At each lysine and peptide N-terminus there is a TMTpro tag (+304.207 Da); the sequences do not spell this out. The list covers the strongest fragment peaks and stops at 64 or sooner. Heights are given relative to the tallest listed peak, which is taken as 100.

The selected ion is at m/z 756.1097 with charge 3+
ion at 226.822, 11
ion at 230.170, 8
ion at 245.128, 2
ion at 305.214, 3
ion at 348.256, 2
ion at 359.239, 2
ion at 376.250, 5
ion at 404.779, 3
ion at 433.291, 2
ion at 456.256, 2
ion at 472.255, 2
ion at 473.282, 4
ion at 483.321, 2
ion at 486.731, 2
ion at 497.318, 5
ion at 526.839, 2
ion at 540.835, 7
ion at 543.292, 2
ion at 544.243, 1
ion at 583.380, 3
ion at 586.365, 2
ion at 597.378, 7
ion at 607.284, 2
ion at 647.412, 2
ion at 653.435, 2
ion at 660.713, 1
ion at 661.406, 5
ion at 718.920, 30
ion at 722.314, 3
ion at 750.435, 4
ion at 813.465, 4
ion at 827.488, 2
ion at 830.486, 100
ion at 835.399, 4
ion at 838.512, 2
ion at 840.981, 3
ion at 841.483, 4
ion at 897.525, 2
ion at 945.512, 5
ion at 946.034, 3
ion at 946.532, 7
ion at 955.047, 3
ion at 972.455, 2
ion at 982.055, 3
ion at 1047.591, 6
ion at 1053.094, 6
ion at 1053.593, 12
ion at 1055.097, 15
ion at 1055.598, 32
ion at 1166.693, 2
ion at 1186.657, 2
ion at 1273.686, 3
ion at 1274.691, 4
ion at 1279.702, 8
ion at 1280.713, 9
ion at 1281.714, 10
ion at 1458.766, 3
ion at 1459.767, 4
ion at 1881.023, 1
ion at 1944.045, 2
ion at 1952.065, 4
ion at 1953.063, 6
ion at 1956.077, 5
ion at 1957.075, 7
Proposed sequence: AKGQSLQDPFLNALR (prob. 99%)
Modified residues: only the fixed ones
Calculated monoisotopic mass: 2265.3090 Da
Precursor mass error: -0.8 ppm
Bonds covered: 11 of 14
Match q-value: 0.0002
Order not fixed by the main ion series: P9-F10, A13-R15
Assignments: 245.128 is int(PF), 305.214 is tag ion, 348.256 is a1, 359.239 is y3, 376.250 is b1, 404.779 is b2 2+, 433.291 is b3 2+, 456.256 is y4-NH3, 472.255 is int(PFLN), 473.282 is y4, 497.318 is b4 2+, 540.835 is b5 2+, 543.292 is int(PFLNA), 586.365 is y5, 597.378 is b6 2+, 661.406 is b7 2+, 718.920 is b8 2+, 750.435 is p-NH3 3+, 813.465 is y7-NH3, 830.486 is y7, 840.981 is b10 2+, 841.483 is b10 2+ M+1, 897.525 is b11 2+, 945.512 is y8, 946.034 is y14 2+, 1186.657 is y10, 1273.686 is y11, 1274.691 is y11 M+1, 1458.766 is y13, 1459.767 is y13 M+1

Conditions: Peptides were generated by digestion with trypsin. Which instrument? Orbitrap Fusion Lumos.